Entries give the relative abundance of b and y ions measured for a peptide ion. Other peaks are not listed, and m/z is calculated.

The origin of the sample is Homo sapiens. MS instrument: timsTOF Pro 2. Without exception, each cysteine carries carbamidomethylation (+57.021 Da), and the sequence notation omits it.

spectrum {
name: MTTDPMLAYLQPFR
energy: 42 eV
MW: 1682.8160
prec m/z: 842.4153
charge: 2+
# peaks
233.095 <0.382> <b2>
419.240 <0.514> <y3>
449.170 <1.000> <b4>
546.223 <0.257> <b5>
547.299 <0.826> <y4>
660.383 <0.368> <y5>
677.263 <0.431> <b6>
790.347 <0.556> <b7>
823.446 <0.951> <y6>
861.384 <0.167> <b8>
894.483 <0.729> <y7>
1007.567 <0.674> <y8>
1024.448 <0.132> <b9>
1138.608 <0.625> <y9>
1235.661 <0.549> <y10>
1265.590 <0.146> <b11>
1350.688 <0.326> <y11>
1451.735 <0.458> <y12>
1552.783 <0.069> <y13>
}

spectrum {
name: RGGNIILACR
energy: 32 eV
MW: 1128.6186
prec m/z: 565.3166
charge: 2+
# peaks
335.150 <0.602> <y2>
406.187 <0.561> <y3>
498.278 <0.317> <b5>
611.362 <0.642> <b6>
724.446 <0.455> <b7>
745.439 <0.610> <y6>
795.484 <1.000> <b8>
859.482 <0.342> <y7>
916.503 <0.496> <y8>
955.514 <0.163> <b9>
973.525 <0.333> <y9>
}

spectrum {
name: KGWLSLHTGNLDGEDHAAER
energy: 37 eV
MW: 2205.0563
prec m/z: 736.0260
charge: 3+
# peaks
304.162 <0.527> <y2>
375.199 <0.514> <y3>
411.735 <0.514> <b7(2+)>
442.696 <1.000> <y8(2+)>
446.236 <0.406> <y4>
485.287 <0.284> <b4>
547.791 <0.804> <b10(2+)>
556.752 <0.628> <y10(2+)>
572.319 <0.304> <b5>
583.295 <0.351> <y5>
661.846 <0.297> <b12(2+)>
685.403 <0.378> <b6>
690.357 <0.439> <b13(2+)>
698.322 <0.729> <y6>
754.878 <0.743> <b14(2+)>
761.337 <0.642> <y14(2+)>
812.392 <0.365> <b15(2+)>
822.462 <0.155> <b7>
827.364 <0.061> <y7>
861.396 <0.480> <y16(2+)>
884.386 <0.372> <y8>
916.440 <0.236> <b17(2+)>
917.938 <0.324> <y17(2+)>
951.958 <0.771> <b18(2+)>
999.413 <0.257> <y9>
1010.977 <0.324> <y18(2+)>
1016.480 <0.297> <b19(2+)>
1039.488 <0.521> <y19(2+)>
1112.497 <0.527> <y10>
1283.561 <0.372> <y12>
1322.685 <0.284> <b12>
1384.609 <0.074> <y13>
}

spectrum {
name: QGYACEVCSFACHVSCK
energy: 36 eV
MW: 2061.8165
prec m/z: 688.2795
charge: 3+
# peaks
307.143 <0.252> <y2>
315.655 <0.585> <y5(2+)>
349.151 <0.272> <b3>
394.175 <0.367> <y3>
420.188 <0.694> <b4>
431.189 <0.714> <y7(2+)>
493.244 <0.538> <y4>
504.723 <0.469> <y8(2+)>
548.239 <0.551> <y9(2+)>
580.218 <0.517> <b5>
628.254 <0.653> <y10(2+)>
630.303 <0.449> <y5>
677.789 <0.469> <y11(2+)>
709.261 <0.435> <b6>
742.310 <0.408> <y12(2+)>
790.333 <0.388> <y6>
808.329 <0.592> <b7>
822.325 <0.245> <y13(2+)>
835.331 <0.286> <b14(2+)>
857.844 <0.388> <y14(2+)>
861.371 <1.000> <y7>
939.375 <0.687> <y15(2+)>
958.863 <0.435> <b16(2+)>
967.886 <0.517> <y16(2+)>
968.360 <0.449> <b8>
1008.439 <0.422> <y8>
1055.392 <0.143> <b9>
1095.471 <0.612> <y9>
1255.502 <0.361> <y10>
}

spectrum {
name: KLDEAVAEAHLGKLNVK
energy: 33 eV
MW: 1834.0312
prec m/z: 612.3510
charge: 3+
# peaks
357.213 <0.528> <b3>
360.224 <0.210> <y3>
473.308 <0.241> <y4>
486.256 <0.297> <b4>
490.306 <1.000> <y9(2+)>
532.772 <0.369> <b10(2+)>
554.827 <0.513> <y10(2+)>
557.293 <0.302> <b5>
589.314 <0.543> <b11(2+)>
590.346 <0.451> <y11(2+)>
601.403 <0.236> <y5>
639.880 <0.385> <y12(2+)>
656.361 <0.359> <b6>
658.425 <0.621> <y6>
675.399 <0.359> <y13(2+)>
681.872 <0.344> <b13(2+)>
727.398 <0.251> <b7>
739.920 <0.149> <y14(2+)>
771.509 <0.246> <y7>
795.436 <0.374> <b15(2+)>
797.433 <0.672> <y15(2+)>
844.970 <0.703> <b16(2+)>
853.975 <0.800> <y16(2+)>
856.441 <0.441> <b8>
908.568 <0.210> <y8>
927.478 <0.215> <b9>
979.605 <0.313> <y9>
1064.537 <0.251> <b10>
1108.647 <0.220> <y10>
1179.684 <0.174> <y11>
1278.753 <0.200> <y12>
1362.738 <0.261> <b13>
}

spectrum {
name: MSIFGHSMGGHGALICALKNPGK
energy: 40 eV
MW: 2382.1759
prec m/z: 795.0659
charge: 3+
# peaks
204.134 <0.503> <y2>
301.187 <0.306> <y3>
332.164 <0.542> <b3>
415.230 <0.713> <y4>
500.784 <0.675> <y9(2+)>
503.218 <0.599> <b10(2+)>
543.325 <0.331> <y5>
557.326 <0.554> <y10(2+)>
571.747 <1.000> <b11(2+)>
600.258 <0.388> <b12(2+)>
635.776 <0.688> <b13(2+)>
656.409 <0.287> <y6>
673.313 <0.414> <b6>
692.318 <0.280> <b14(2+)>
727.446 <0.554> <y7>
748.860 <0.363> <b15(2+)>
828.876 <0.236> <b16(2+)>
855.943 <0.777> <y17(2+)>
864.394 <0.427> <b17(2+)>
887.477 <0.331> <y8>
891.385 <0.255> <b8>
924.472 <0.542> <y18(2+)>
948.407 <0.140> <b9>
952.983 <0.522> <y19(2+)>
984.984 <0.611> <b19(2+)>
1000.561 <0.580> <y9>
1005.428 <0.312> <b10>
1026.517 <0.554> <y20(2+)>
1042.005 <0.650> <b20(2+)>
1083.059 <0.338> <y21(2+)>
1113.645 <0.312> <y10>
1126.575 <0.395> <y22(2+)>
1142.487 <0.127> <b11>
1241.703 <0.388> <y12>
1383.630 <0.070> <b14>
1496.714 <0.388> <b15>
}

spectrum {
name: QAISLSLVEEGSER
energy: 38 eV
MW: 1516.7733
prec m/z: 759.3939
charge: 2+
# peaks
313.187 <1.000> <b3>
448.215 <0.333> <y4>
577.258 <0.517> <y5>
600.335 <0.392> <b6>
706.300 <0.525> <y6>
713.419 <0.867> <b7>
805.369 <0.658> <y7>
812.488 <0.233> <b8>
918.453 <0.767> <y8>
1005.485 <0.242> <y9>
1118.569 <0.158> <y10>
1205.601 <0.625> <y11>
1389.722 <0.425> <y13>
}

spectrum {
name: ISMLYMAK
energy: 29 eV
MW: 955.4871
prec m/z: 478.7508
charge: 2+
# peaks
218.150 <0.739> <y2>
332.164 <0.838> <b3>
349.190 <0.478> <y3>
512.254 <0.829> <y4>
625.338 <0.856> <y5>
756.378 <0.522> <y6>
810.389 <0.793> <b7>
843.410 <1.000> <y7>
}

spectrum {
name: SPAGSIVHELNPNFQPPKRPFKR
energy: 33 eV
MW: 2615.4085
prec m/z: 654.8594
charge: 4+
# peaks
256.129 <0.597> <b3>
400.183 <0.381> <b5>
439.722 <0.619> <b9(2+)>
464.796 <0.540> <y7(2+)>
496.264 <0.921> <b10(2+)>
513.267 <0.425> <b6>
513.322 <0.597> <y8(2+)>
547.335 <0.266> <y4>
577.351 <0.942> <y9(2+)>
612.335 <0.266> <b7>
650.885 <0.425> <y10(2+)>
707.907 <0.360> <y11(2+)>
749.394 <0.252> <b8>
756.433 <1.000> <y12(2+)>
813.455 <0.489> <y13(2+)>
869.997 <0.583> <y14(2+)>
878.437 <0.072> <b9>
934.518 <0.662> <y15(2+)>
991.521 <0.547> <b10>
1003.048 <0.684> <y16(2+)>
1025.637 <0.590> <y8>
1052.582 <0.684> <y17(2+)>
1105.564 <0.633> <b11>
}